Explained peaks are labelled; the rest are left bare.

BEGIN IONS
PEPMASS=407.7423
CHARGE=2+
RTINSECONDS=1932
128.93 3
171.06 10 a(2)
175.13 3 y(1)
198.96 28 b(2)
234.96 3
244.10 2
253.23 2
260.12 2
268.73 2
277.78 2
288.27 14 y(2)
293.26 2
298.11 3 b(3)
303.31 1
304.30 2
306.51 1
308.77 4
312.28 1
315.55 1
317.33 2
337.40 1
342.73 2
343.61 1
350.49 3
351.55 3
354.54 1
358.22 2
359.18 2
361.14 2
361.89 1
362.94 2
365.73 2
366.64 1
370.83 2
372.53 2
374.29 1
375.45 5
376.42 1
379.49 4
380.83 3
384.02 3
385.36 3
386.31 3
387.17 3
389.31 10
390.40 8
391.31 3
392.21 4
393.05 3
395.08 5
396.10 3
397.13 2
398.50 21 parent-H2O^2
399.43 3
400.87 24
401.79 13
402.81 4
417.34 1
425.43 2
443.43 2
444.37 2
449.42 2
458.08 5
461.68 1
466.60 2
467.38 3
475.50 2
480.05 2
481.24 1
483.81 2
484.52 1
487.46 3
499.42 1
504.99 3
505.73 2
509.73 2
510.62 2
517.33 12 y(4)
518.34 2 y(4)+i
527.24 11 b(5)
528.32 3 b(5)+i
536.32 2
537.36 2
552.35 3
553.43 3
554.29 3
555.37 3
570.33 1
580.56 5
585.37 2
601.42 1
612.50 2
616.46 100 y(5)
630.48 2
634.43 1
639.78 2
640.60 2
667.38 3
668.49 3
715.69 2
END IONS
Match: VVVNDLR (98%)
Modified residues: none
Molecular formula: C35H63N11O11
Monoisotopic mass: 813.4709 Da
Backbone bonds with an ion: 4 of 6
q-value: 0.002
Residues whose order the peaks leave open: N4-D5

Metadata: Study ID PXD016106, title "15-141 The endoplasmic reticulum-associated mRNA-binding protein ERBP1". The sample was prepared from Trypanosoma brucei. Peptides were generated by digestion with trypsin. Peptides were fragmented with CID and the spectra were recorded on LTQ Orbitrap. MS2 resolution: low (0.5 m/z tolerance).